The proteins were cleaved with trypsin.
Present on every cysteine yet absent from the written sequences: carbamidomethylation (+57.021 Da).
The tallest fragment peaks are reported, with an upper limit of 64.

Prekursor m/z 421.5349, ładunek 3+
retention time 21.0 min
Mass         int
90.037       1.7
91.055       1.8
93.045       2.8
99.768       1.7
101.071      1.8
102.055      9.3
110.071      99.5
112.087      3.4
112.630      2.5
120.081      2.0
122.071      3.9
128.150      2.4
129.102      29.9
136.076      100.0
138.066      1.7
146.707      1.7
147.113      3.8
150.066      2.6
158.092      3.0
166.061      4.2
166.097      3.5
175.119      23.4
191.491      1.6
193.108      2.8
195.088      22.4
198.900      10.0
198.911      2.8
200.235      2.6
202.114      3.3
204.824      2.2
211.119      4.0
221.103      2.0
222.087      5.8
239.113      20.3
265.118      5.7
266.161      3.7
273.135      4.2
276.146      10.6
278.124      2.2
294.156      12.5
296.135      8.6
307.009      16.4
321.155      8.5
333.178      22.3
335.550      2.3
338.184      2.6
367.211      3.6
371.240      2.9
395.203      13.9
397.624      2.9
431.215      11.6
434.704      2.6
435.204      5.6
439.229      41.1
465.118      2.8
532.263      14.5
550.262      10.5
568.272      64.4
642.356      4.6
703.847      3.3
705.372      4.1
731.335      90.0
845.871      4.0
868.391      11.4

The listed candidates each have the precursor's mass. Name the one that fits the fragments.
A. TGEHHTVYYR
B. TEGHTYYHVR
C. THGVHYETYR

Answer C: THGVHYETYR.

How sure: 0.99
Ion assignments: 102.06: imm. E | 110.07: imm. H | 112.09: imm. R-NH3 | 136.08: imm. Y | 158.09: y1-NH3 | 175.12: y1 | 195.09: internal-HG | 211.12: a2 | 221.10: b2-H2O | 239.11: b2 | 265.12: internal-TY | 278.12: b3-H2O | 294.16: internal-HGV | 296.14: b3 | 321.16: y2-NH3 | 338.18: y2 | 367.21: a4 | 395.20: b4 | 431.22: internal-HGVH | 434.70: y6++ | 439.23: y3 | 532.26: b5 | 550.26: y4-H2O | 568.27: y4 | 731.34: y5 | 868.39: y6